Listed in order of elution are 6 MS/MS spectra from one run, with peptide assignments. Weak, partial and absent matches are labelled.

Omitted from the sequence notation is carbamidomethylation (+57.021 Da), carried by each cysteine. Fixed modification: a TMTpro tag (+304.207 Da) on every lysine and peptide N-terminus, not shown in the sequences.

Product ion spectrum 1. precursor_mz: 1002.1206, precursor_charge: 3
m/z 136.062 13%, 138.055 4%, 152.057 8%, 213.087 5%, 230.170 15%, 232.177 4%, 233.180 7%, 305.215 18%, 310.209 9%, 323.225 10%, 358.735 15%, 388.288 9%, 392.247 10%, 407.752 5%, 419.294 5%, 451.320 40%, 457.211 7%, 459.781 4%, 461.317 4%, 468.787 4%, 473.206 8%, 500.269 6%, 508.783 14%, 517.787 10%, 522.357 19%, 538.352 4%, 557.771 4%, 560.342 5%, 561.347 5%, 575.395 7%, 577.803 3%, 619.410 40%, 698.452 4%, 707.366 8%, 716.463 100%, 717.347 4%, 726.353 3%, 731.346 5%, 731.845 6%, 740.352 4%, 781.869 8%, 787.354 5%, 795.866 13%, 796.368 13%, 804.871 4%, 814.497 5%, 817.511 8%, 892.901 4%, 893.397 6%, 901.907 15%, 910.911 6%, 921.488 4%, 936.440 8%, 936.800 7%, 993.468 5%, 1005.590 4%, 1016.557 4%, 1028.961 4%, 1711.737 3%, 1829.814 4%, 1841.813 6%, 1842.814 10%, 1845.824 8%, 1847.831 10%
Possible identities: {"RRQS(ph)SDSCSEEPDS(ph)TTPPAK at M+1": "65%", "RRQS(ph)SDSCSEEPDST(ph)TPPAK at M+1": "25%", "RRQS(ph)SDSCSEEPDSTT(ph)PPAK at M+1": "5%"}
The fragments leave the site open.
Source protein: Zinc finger protein 687 (Znf687, Q9D2D7)
Peaks accounted for (top candidate): 213.09 internal PD; 305.22 tag ion; 310.21 y3^2; 358.74 y4^2; 407.75 b4-98^2; 451.32 y1; 459.78 y6^2; 461.32 b1; 508.78 b6-98^2; 522.36 y2; 557.77 b6^2; 619.41 y3; 698.45 y4-18; 716.46 y4; 740.35 b10-98^2; 804.87 b11-98^2; 814.50 b4-98; 817.51 y5; 910.91 b13-98^2; 1016.56 b6-98

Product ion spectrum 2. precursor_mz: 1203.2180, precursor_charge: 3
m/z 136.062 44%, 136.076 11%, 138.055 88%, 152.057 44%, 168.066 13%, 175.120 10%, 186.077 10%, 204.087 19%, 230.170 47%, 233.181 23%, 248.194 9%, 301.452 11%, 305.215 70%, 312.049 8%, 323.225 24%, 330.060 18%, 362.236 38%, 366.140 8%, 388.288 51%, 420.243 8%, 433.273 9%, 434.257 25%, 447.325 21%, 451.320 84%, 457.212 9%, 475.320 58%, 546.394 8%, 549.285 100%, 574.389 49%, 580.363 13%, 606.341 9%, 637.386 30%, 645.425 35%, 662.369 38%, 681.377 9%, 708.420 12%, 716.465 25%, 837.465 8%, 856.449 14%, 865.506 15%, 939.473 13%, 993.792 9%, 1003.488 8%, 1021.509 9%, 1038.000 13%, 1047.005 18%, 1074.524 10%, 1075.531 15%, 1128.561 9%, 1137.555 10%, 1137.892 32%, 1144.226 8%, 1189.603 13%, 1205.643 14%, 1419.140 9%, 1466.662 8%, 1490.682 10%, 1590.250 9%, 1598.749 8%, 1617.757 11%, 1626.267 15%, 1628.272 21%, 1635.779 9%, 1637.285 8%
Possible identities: {"GLVAAY(ph)S(ph)GESDSEEEQERGGPEREEK at M+1": "25%", "GLVAAYS(ph)GESDS(ph)EEEQERGGPEREEK at M+1": "20%", "GLVAAYS(ph)GES(ph)DSEEEQERGGPEREEK at M+1": "15%", "GLVAAY(ph)SGES(ph)DSEEEQERGGPEREEK at M+1": "10%"}
The fragments leave the site open.
Peaks accounted for (top candidate): 136.08 immonium Y; 305.22 tag ion; 362.24 b1; 447.33 a2; 451.32 y1; 475.32 b2; 546.39 a3; 574.39 b3; 580.36 y2; 645.43 b4; 681.38 y9^2; 716.47 b5; 865.51 y4; 1003.49 y14^2; 1038.00 y15-18^2; 1047.01 y15^2; 1205.64 y8

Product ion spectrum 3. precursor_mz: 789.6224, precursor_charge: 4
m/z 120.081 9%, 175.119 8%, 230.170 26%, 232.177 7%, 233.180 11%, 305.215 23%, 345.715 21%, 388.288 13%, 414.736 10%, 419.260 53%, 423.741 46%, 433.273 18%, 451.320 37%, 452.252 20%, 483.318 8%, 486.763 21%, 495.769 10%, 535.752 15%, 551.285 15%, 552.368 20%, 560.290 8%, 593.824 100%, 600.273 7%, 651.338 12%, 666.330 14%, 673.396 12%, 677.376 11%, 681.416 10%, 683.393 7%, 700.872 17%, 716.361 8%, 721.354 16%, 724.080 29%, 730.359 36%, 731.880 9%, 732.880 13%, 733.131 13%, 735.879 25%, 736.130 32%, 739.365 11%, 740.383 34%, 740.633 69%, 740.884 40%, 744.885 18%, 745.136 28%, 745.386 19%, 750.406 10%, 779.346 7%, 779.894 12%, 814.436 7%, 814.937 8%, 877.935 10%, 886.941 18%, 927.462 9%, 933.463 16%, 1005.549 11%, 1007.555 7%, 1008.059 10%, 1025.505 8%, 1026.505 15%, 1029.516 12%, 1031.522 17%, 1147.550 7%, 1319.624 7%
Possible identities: {"QTRSS(ph)GS(ph)ETEQVVDFSDRETK at M+1": "50%", "QTRSS(ph)GSET(ph)EQVVDFSDRETK at M+1": "25%", "QTRS(ph)SGS(ph)ETEQVVDFSDRETK at M+1": "15%", "QTRS(ph)SGSET(ph)EQVVDFSDRETK at M+1": "5%"}
The fragments leave the site open.
Source protein: Histone acetyltransferase KAT7 (Kat7, Q5SVQ0)
Peaks accounted for (top candidate): 120.08 immonium F; 305.22 tag ion; 345.72 b3^2; 419.26 y4^2; 423.74 b5-98^2; 433.27 b1; 451.32 y1; 452.25 b6-98^2; 535.75 b7-98^2; 552.37 y2; 593.82 y7^2; 600.27 b8-98^2; 651.34 y8^2; 673.40 b3-17; 681.42 y3; 700.87 y9^2; 750.41 y10^2; 779.35 b11-98^2; 814.44 y11^2; 814.94 y11^2 iso1

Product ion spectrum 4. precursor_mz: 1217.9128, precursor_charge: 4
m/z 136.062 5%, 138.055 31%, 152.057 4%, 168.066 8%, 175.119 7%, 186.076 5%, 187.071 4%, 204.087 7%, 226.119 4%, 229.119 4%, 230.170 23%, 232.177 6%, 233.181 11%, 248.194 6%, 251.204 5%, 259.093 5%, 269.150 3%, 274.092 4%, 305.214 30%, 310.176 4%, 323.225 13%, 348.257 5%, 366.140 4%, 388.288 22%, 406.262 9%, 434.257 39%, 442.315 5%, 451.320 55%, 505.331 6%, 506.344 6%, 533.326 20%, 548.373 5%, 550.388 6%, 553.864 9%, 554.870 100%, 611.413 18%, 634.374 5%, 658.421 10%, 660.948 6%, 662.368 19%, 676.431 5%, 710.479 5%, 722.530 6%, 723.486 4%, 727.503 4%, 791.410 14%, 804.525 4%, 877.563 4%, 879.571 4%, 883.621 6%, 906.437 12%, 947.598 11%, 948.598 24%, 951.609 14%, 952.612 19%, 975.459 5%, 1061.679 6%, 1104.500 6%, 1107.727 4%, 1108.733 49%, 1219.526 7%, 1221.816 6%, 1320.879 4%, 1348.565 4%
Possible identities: {"LTDPGLSSLSALSSQVAN(deam)LPNTVQHMLLSDALT(ph)PQKK": "20%", "LTDPGLSSLSALSSQVANLPN(deam)TVQHMLLSDALT(ph)PQKK": "20%", "LTDPGLSSLSALSSQVANLPNTVQ(deam)HMLLSDALT(ph)PQKK": "5%"}
Peaks accounted for (top candidate): 305.21 tag ion; 366.14 internal ALT(ph); 442.32 y2^2; 451.32 y1; 506.34 y3^2; 554.87 y4^2; 634.37 b3; 658.42 internal PQK; 883.62 y2; 1108.73 y4

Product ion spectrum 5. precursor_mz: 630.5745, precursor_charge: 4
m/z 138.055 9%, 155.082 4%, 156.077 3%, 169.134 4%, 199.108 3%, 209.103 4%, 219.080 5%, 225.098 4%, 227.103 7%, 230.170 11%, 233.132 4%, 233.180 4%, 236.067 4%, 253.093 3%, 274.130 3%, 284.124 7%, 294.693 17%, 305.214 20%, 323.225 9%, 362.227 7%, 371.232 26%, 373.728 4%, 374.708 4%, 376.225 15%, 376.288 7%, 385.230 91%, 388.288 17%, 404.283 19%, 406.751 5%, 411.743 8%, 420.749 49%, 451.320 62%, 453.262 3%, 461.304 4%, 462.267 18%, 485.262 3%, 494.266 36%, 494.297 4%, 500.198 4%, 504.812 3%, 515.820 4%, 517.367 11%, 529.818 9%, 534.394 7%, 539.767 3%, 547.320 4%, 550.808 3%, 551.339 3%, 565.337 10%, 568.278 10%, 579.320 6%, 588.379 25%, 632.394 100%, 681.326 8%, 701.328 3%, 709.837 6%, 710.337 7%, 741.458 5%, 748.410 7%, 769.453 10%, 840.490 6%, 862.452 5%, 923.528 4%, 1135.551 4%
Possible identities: {"VLDHAM(ox)IGPEGTDNCHK at M+1": "99%"}
Calculated mass: 2517.2601 Da
Intensity explained: 77%
Source protein: Beta-catenin-like protein 1 (Ctnnbl1, Q9CWL8)
Order taken from the database: P9-E10, T12-D13
Peaks accounted for: 155.08 internal GP; 199.11 internal PE-28; 209.10 internal HA; 219.08 internal AM(ox); 225.10 internal DH-28; 227.10 internal PE; 253.09 internal DH; 284.12 internal GPE; 294.69 y2^2; 305.21 tag ion; 374.71 y3^2; 376.23 b4-18^2; 376.29 a1; 385.23 b4^2; 404.28 b1; 411.74 b5-18^2; 420.75 b5^2; 451.32 y1; 485.26 b6-18^2; 494.27 b6^2; 500.20 internal PEGTD; 517.37 b2; 539.77 y6^2; 550.81 b7^2; 568.28 y7^2; 579.32 b8^2; 588.38 y2; 632.39 b3; 681.33 y9^2; 701.33 y10-17^2; 709.84 y10^2; 710.34 y10^2 iso1; 741.46 a4; 748.41 y3; 769.45 b4; 840.49 b5; 862.45 y4; 923.53 b6-64; 1135.55 y7

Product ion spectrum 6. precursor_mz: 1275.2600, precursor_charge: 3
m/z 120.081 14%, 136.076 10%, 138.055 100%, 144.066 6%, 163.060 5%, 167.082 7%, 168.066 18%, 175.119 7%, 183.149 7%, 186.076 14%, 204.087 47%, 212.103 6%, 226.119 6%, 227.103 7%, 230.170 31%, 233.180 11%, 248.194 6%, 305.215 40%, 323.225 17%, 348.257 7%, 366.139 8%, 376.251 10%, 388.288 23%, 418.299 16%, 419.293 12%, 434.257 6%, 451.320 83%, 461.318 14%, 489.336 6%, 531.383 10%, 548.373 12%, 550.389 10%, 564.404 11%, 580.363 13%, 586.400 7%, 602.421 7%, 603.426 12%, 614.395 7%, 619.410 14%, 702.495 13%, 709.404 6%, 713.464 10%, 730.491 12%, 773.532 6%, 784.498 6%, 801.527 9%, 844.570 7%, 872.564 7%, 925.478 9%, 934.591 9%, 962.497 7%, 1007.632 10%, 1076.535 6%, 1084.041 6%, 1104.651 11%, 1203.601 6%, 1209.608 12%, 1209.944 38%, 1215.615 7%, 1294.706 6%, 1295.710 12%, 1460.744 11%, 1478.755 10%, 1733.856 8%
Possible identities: {"RGLVAAYSGDS(ph)DNEEELVERLES(ph)EEEK at M+2": "50%", "RGLVAAYS(ph)GDS(ph)DNEEELVERLESEEEK at M+2": "20%", "RGLVAAYS(ph)GDS(ph)DN(deam)EEELVERLESEEEK at M+1": "15%"}
Peaks accounted for (top candidate): 136.08 immonium Y; 305.22 tag ion; 451.32 y1; 461.32 b1; 580.36 y2; 603.43 a3; 614.40 b3-17; 702.50 a4; 709.40 y3; 713.46 b4-17; 730.49 b4; 773.53 a5; 784.50 b5-17; 801.53 b5; 844.57 a6; 872.56 b6; 1104.65 b8-18; 1294.71 b10; 1295.71 b10 iso1; 1478.76 b12-98

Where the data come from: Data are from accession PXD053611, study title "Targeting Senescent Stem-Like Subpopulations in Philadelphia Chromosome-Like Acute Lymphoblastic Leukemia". Sample from Mus musculus. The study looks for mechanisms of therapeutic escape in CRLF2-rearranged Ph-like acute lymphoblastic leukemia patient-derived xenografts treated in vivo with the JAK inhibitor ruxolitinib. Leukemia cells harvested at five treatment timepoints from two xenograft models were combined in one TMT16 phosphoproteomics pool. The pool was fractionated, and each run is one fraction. Sample conditions: run type: fraction series; material: leukemia cells from xenograft; health: CRLF2-rearranged Ph-like B-cell acute lymphoblastic leukemia; treatment: ruxolitinib in vivo; extract: TiO2 phosphopeptide enrichment; mixed channels: ruxolitinib 0, 3, 7, 28, 56 days in two xenograft models; fraction: 19. Cleavage enzyme: trypsin. Instrument: Q Exactive HF, HCD.